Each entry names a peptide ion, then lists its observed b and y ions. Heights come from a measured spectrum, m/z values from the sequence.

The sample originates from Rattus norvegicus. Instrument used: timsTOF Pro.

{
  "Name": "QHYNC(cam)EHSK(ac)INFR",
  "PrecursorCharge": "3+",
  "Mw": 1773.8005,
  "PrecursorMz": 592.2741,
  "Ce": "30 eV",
  "productMz": [266.125,322.187,403.730,429.188,436.230,472.259,543.231,549.314,616.796,673.817,719.420,755.349,806.452,823.878,832.304,943.511,1056.395,1072.553],
  "height": [324,237,307,237,254,301,478,361,284,541,331,999,281,274,130,257,63,204],
  "ann": ["b2","y2","y6++","b3","y3","y7++","b4","y4","y9++","y10++","y5","y11++","y6","y12++","b6","y7","b8","y8"]
}

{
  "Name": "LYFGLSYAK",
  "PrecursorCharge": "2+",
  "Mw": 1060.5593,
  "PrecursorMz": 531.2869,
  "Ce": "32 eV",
  "productMz": [277.155,381.213,468.245,638.351,785.419,948.483],
  "height": [513,355,999,880,946,697],
  "ann": ["b2","y3","y4","y6","y7","y8"]
}

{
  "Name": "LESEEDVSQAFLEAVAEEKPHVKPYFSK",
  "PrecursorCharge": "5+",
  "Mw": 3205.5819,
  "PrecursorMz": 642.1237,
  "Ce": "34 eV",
  "productMz": [381.213,459.209,588.251,641.329,680.375,703.278,744.896,769.424,780.414,802.346,829.949,865.467,889.379,929.989,986.531,1102.604,1203.129,1230.699],
  "height": [575,509,565,273,113,999,773,85,801,669,707,575,679,547,707,358,434,339],
  "ann": ["y3","b4","b5","y5","y11++","b6","y12++","y6","y13++","b7","y14++","y15++","b8","y16++","y17++","y9","y21++","y10"]
}

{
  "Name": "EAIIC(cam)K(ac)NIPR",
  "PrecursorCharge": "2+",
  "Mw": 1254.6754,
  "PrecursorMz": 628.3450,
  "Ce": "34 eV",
  "productMz": [201.087,272.172,314.171,385.256,427.255,499.299,587.286,669.404,757.391,829.435,871.434,942.519,984.518,1055.603,1126.640],
  "height": [182,484,247,292,165,228,113,525,103,999,77,623,67,182,46],
  "ann": ["b2","y2","b3","y3","b4","y4","b5","y5","b6","y6","b7","y7","b8","y8","y9"]
}